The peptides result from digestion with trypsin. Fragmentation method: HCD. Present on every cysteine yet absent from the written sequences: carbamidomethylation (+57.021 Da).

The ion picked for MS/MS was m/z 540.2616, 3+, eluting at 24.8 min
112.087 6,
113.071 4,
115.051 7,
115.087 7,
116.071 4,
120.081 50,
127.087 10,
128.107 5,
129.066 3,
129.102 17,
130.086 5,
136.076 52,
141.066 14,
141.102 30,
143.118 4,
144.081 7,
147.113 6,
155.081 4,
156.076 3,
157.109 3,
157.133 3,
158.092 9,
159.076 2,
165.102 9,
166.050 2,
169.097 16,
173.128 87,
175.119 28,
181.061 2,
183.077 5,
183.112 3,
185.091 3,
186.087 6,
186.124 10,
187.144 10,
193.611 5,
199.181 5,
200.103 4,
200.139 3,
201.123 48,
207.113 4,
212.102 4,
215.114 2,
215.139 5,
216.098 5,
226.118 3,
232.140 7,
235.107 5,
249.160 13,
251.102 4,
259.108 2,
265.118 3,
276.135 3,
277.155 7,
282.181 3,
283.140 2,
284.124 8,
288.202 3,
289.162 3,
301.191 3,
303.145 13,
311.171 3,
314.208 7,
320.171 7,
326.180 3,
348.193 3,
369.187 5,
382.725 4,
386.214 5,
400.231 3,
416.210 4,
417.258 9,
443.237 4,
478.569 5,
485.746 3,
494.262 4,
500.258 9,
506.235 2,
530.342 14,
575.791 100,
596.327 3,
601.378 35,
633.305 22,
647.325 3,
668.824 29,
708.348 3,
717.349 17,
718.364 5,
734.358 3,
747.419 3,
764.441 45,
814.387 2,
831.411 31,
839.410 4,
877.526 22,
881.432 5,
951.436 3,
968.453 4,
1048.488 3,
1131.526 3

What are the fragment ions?
175.119 y1 +R, 232.140 y2 +G, 289.162 y3 +G, 386.214 y4 +P, 193.611 y4++, 443.237 y5 +G, 500.258 y6 +G, 647.325 y7 +F, 734.358 y8 +S, 831.411 y9 +P, 416.210 y9++, 494.262 y10++ +R, 575.791 y11++ +Y, 633.305 y12++ +D, 668.824 y13++ +A, 717.349 y14++ +P, 478.569 y14+++, 115.051 b2 +GG, 186.087 b3 +A, 283.140 b4 +P, 157.109 y1-H2O, 215.114 y2-NH3, 369.187 y4-NH3, 814.387 y9-NH3, 485.746 y10-NH3++, 708.348 y14-H2O++, 158.092 a3, 212.102 int. GGP, 226.118 int. GAP, 284.124 int. PAD, 506.235 int. ADYR, 112.087 imm. R-NH3, 120.081 imm. F, 136.076 imm. Y

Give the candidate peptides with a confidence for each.
GGAPADYRPSFGGPGGR (0.99)